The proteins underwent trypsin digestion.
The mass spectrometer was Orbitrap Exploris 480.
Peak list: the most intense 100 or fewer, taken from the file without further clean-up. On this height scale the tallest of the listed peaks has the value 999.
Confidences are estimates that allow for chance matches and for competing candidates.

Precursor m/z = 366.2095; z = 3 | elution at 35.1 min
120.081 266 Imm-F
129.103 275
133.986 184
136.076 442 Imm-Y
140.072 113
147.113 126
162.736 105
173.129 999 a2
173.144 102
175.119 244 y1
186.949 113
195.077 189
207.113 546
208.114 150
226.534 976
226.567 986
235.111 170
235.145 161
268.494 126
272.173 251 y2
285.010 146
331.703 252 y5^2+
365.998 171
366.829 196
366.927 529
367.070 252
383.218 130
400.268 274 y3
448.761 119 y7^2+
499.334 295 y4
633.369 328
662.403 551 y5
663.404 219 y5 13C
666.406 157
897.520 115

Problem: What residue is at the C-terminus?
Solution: Arginine (R).

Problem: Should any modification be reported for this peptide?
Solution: No.

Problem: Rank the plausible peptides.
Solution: SLSFYVKPR - 99%